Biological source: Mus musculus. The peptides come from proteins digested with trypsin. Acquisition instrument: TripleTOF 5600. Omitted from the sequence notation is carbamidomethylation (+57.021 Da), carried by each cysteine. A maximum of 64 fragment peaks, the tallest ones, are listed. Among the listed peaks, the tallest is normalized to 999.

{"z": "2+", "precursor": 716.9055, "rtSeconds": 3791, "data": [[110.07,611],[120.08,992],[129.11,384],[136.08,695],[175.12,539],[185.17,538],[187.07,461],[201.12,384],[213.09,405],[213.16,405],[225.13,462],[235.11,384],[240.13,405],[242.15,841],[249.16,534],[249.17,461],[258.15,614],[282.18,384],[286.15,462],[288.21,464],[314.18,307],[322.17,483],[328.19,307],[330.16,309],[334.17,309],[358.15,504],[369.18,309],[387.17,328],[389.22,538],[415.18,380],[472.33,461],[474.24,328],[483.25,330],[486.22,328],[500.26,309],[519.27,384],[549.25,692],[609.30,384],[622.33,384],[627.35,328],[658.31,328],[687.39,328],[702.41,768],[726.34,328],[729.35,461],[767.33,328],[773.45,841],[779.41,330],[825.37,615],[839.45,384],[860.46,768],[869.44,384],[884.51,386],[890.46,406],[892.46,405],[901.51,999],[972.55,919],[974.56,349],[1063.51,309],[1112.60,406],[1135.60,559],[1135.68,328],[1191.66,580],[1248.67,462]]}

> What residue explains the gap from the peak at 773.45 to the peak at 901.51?
The residue matching the gap of 128.06 is glutamine (Q), residue mass 128.06.

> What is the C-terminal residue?
Arginine, written R.

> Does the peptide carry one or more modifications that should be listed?
None.

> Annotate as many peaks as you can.
y1 +R: 175.12
y2 +L: 288.21
y4 +AL: 472.33
y6 +TE: 702.41
y7 +A: 773.45
y8 +Q: 901.51
y9 +A: 972.55
y10 +Y: 1135.60
y11 +L: 1248.67

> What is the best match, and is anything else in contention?
LALYAQATEALLR (near certain, 99%)

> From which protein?
Nondiscriminating glutamyl-tRNA synthetase EARS2, mitochondrial (Ears2, Q9CXJ1), residues 121 to 133.